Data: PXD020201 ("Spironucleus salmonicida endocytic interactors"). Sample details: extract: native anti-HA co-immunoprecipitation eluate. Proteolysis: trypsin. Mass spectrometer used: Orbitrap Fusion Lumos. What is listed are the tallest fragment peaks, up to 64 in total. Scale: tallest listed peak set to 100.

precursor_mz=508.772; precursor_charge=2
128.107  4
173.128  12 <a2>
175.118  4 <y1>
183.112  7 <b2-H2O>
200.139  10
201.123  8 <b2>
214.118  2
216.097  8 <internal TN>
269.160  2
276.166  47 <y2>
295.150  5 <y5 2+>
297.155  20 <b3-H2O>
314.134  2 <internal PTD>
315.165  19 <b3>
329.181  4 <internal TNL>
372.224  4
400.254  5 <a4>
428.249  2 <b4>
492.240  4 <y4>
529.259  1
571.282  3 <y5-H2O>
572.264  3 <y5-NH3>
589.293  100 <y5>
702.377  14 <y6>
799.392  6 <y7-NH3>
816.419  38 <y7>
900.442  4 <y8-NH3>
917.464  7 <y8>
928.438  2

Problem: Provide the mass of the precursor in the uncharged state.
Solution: M = (m/z − 1.00728) × 2 = 1015.529 Da.

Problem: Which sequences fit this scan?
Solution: VTNLPTDTR
Match probability: 0.99

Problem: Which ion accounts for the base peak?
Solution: The peak at m/z 589.293 is y5: the last 5 residues (PTDTR), charge 1+.

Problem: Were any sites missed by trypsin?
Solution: None were missed.

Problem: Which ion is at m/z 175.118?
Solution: m/z 175.118, ion y1, the last residue (R), charge 1+.

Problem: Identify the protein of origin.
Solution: RNA binding motif-containing protein (SS50377_14208, V6LLT1), residues 154 to 162.